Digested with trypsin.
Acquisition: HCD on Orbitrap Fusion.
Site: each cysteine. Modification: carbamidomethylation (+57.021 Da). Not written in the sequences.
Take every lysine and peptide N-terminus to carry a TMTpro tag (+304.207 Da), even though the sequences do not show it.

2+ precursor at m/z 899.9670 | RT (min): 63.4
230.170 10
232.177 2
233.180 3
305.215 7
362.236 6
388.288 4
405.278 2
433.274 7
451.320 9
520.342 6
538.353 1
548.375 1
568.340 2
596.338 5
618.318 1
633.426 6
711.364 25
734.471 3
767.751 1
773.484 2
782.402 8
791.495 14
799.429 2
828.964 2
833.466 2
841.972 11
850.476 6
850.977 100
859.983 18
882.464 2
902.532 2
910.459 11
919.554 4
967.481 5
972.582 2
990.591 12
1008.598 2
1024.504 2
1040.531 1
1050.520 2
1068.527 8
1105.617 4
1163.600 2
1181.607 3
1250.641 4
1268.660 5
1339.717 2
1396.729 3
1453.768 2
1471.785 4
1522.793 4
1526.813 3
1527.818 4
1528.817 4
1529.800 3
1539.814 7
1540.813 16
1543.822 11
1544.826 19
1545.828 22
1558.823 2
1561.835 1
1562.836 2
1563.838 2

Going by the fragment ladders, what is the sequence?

The precursor's neutral mass is 1797.919 Da, given m/z 899.9670 and charge 2+.

b ions read from the N-terminal end; the starting point is a proton (1.007):
b1 362.236: +361.229 = G with the terminal +304.21
b2 433.274: +71.038 = A
b3 596.338: +163.064 = Y
b4 711.364: +115.026 = D
b5 782.402: +71.038 = A
b6 910.459: +128.057 = Q
b7 967.481: +57.022 = G
b8 1068.527: +101.046 = T
b9 1181.607: +113.080 = L/I
Remainder from the last b ion to MH+ minus water: 599.31 = a gap that this step does not resolve

Reading, N- to C-terminus: GAYDAQGTL<599.31> (unresolved stretches are given as masses). Each L may be isoleucine.

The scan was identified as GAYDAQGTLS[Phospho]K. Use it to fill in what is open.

- S[Phospho]K[TMTpro]: calculated 599.300, observed 599.31
Total: 1797.916 Da calculated, 1797.919 Da from the precursor.

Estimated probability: 0.99
Peak annotations: 305.215: tag ion, 362.236: b1, 405.278: a2, 433.274: b2, 451.320: y1, 520.342: y2-H3PO4, 568.340: a3, 596.338: b3, 618.318: y2, 633.426: y3-H3PO4, 711.364: b4, 734.471: y4-H3PO4, 782.402: b5, 791.495: y5-H3PO4, 850.977: p-H3PO4++, 882.464: a6, 910.459: b6, 919.554: y6-H3PO4, 967.481: b7, 990.591: y7-H3PO4, 1040.531: a8, 1050.520: b8-H2O, 1068.527: b8, 1105.617: y8-H3PO4, 1163.600: b9-H2O, 1181.607: b9, 1250.641: b10-H3PO4, 1339.717: y10-H3PO4